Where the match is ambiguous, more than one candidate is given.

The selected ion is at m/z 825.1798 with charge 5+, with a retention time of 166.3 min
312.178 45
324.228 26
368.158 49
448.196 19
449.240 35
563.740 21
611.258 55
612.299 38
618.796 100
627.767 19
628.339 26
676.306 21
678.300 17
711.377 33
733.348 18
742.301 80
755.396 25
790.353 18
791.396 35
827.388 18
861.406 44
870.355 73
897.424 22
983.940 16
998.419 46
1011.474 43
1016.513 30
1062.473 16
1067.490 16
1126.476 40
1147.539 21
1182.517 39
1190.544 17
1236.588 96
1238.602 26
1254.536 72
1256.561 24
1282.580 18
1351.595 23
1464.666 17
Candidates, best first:
1) RGSM[Oxidation]YMQQQQPLLSTQDFNMAADIDPQNADVYHHR: confident
PTMs: oxidation on M4
Formula: C174H265N53O58S3
Error: +1.2 ppm
Share of listed intensity explained: 75%
Cleavages seen: 19 of 34
Protein match: Mitochondrial import receptor subunit TOM70 (TOMM70, O94826)
Fragment assignments:
- y2, 312.178
- internal-PLL, 324.228
- b4, 448.196
- y3, 449.240
- b9++, 563.740
- b5, 611.258
- y4, 612.299
- y10++, 618.796
- b10++, 627.767
- b11++, 676.306
- b6-CH4SO, 678.300
- y5, 711.377
- b6, 742.301
- y13++, 790.353
- y15++, 861.406
- b7, 870.355
- y7, 897.424
- y17++, 983.940
- b8, 998.419
- y8, 1011.474
- b9-CH4SO, 1062.473
- b9, 1126.476
- b10-CH4SO, 1190.544
- y10, 1236.588
- b10, 1254.536
- b11, 1351.595
- b12, 1464.666

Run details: Species of origin: Homo sapiens. Proteolysis: trypsin. Spectra were acquired by HCD fragmentation.